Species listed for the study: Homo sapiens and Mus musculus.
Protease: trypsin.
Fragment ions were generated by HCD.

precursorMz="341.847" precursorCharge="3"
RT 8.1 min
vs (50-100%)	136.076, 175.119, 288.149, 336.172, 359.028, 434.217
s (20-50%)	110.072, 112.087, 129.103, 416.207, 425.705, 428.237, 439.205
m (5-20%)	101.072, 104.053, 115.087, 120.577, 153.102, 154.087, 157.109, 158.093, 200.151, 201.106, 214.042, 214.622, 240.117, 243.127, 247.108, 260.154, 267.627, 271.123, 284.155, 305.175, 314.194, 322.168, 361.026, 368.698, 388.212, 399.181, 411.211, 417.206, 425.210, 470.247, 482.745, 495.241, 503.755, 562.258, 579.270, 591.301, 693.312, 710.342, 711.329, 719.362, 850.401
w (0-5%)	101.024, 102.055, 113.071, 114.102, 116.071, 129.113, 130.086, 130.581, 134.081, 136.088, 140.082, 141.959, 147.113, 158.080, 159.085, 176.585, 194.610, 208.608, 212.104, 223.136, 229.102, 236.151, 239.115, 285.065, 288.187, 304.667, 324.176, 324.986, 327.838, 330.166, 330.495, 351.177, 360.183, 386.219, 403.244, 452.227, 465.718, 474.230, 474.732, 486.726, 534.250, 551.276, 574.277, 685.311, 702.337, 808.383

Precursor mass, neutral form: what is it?
From (m/z − 1.00728) × 3 we get 1022.519 Da.

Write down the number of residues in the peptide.
Its length is 7 residues.

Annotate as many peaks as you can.
101.072: imm. Q, 104.053: imm. M, 112.087: imm. R-17, 129.113: a(1), 136.076: imm. Y, 157.109: y(1)-18, 158.093: y(1)-17, 175.119: y(1), 208.608: b(3)^2, 214.622: y(3)-17^2, 223.136: y(3)^2, 260.154: a(2), 271.123: b(2)-17, 288.149: b(2), 304.667: y(4)^2, 314.194: y(2)-17, 336.172: precursor-17^3, 360.183: y(5)-17^2, 368.698: y(5)^2, 388.212: a(3), 399.181: b(3)-17, 416.207: b(3), 425.210: b(6)^2, 425.705: y(6)-17^2, 428.237: y(3)-17, 434.217: y(6)^2, 551.276: a(4), 579.270: b(4), 591.301: y(4)-17, 693.312: b(5), 719.362: y(5)-17, 850.401: y(6)-17

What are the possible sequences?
{"RMQYNRR": 0.99}

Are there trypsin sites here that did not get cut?
2 altogether: after R1 and R6.